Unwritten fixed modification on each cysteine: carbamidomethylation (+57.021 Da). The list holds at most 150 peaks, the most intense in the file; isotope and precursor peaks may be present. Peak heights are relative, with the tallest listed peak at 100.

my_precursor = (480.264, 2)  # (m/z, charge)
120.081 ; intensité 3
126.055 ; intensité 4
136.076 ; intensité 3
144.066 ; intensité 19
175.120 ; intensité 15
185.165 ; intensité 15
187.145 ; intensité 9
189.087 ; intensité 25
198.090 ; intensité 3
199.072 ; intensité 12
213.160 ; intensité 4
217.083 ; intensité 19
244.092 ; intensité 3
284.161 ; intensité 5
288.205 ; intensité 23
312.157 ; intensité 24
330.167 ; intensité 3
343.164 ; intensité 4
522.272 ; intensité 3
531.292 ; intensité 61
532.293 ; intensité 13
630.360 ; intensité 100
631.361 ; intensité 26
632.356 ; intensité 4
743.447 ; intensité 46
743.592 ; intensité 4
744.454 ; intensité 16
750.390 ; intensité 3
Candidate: DTIVNELR (0.99)
Intensity explained: 87%
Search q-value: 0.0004
Observed mass: 958.513 Da
What each peak is:
- 175.120: y1
- 185.165: int. IV-CO
- 189.087: a2
- 199.072: b2-H2O
- 213.160: int. IV
- 217.083: b2
- 244.092: int. NE
- 288.205: y2
- 312.157: b3-H2O
- 330.167: b3
- 343.164: int. VNE
- 531.292: y4
- 532.293: y4 isotope
- 630.360: y5
- 631.361: y5 isotope
- 743.447: y6
- 744.454: y6 isotope

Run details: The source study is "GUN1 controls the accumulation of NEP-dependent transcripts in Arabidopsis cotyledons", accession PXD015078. Sample: Arabidopsis thaliana. Sample details: strain: Col-0; genotype: wild type; material: seedlings (cotyledons); treatment: none (no lincomycin); time: 6 days after sowing; extract: soluble protein fraction. Peptides were produced with trypsin as the protease. Analysis was carried out on Q Exactive.